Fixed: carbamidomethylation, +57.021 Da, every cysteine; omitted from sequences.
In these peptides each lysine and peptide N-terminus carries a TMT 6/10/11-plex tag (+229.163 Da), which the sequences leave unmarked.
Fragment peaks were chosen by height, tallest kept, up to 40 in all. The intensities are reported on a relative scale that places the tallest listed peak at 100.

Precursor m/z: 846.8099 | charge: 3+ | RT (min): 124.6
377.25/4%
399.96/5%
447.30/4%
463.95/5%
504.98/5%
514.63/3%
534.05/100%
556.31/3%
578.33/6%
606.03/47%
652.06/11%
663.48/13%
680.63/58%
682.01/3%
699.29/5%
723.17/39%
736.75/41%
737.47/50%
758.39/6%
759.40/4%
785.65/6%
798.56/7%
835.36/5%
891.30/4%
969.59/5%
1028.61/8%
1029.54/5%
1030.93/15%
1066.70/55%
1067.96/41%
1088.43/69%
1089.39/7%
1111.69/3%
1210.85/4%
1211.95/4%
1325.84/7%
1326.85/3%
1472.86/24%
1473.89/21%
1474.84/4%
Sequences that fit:
* AAGVEHVDFFGIPPNPTLAK	90%
PTMs: only the fixed ones; Monoisotopic mass: 2537.4048 Da; Error: +1.2 ppm; Backbone bonds with an ion: 8 of 19; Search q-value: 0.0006; Protein: NADH-dependent butanol dehydrogenase A (PAPYR_276, A0ABQ8UVA6)
Peak annotations: 534.05 is y8^2, 680.63 is b11^2, 1066.70 is y8, 736.75 is b12^2, 723.17 is y18^3, 1472.86 is b12, 1473.89 is b12 13C, 652.06 is b10^2, 758.39 is y5, 578.33 is b9^2, 785.65 is b13^2, 969.59 is y7, 504.98 is b8^2, 891.30 is b15^2, 759.40 is y5 13C

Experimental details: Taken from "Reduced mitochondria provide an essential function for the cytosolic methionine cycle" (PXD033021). Sample source (organism): Paratrimastix pyriformis. The digest was prepared with trypsin. Measured on Orbitrap Fusion (CID). Fragment tolerance: 0.5 m/z.